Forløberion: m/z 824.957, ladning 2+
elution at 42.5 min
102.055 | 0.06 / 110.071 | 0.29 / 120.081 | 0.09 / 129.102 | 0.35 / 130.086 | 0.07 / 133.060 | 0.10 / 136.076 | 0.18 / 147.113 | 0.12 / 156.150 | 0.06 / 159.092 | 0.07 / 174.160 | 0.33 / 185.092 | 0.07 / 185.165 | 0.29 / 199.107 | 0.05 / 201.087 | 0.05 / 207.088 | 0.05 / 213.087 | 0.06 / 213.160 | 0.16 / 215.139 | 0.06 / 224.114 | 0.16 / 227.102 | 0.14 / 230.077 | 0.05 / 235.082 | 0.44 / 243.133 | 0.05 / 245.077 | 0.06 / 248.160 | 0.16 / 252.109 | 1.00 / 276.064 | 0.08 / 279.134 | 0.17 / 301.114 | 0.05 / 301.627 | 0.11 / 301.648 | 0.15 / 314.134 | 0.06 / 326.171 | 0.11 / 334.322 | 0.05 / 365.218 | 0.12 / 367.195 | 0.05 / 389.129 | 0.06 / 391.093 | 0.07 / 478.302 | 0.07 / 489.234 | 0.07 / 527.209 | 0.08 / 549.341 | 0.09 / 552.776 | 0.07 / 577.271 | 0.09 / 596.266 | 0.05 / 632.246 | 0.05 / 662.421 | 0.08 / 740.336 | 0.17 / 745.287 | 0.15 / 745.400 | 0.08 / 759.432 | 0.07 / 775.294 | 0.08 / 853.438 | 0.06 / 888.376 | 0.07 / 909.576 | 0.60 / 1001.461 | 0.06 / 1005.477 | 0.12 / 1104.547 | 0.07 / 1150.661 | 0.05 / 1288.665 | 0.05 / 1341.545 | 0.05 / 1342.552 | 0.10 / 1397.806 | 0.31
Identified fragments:
* 252.109 = b2+
* 909.576 = y9+
* 235.082 = b2-NH3+
* 129.102 = y1-H2O+
* 1397.806 = y13+
* 110.071 = Imm-H
* 185.165 = internal VL-CO
* 136.076 = Imm-Y
* 740.336 = b6+
* 213.160 = internal VL
* 224.114 = a2+
* 248.160 = y2+
* 1005.477 = b9+
* 365.218 = internal PPAV
* 147.113 = y1+
* 326.171 = internal PDL
* 577.271 = b5+
* 549.341 = internal PPAVLA
* 478.302 = internal PPAVL
* 552.776 = b10++
* 185.092 = internal PD-CO
* 1104.547 = b10+
* 130.086 = y1-NH3+
* 489.234 = internal PDLY
* 215.139 = internal LT
* 213.087 = internal PD
* 1288.665 = b12+
What it could be:
* NHPDLYPPAVLALTK | 0.99
Mods: none; Explained intensity: 64%; Bonds covered: 8 of 14

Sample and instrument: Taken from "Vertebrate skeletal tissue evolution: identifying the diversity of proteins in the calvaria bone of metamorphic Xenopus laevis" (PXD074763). Derived from Xenopus laevis. The study characterises the protein composition of calvaria (frontoparietal) bone from metamorphic Xenopus laevis tadpoles, to compare variation between sister proteins produced by gene duplication. Bone matrix proteins were extracted sequentially with guanidine (E1) and then EDTA (E2) and analysed by shotgun proteomics. enzyme=trypsin. MS/MS on Q Exactive HF-X, fragmentation by HCD.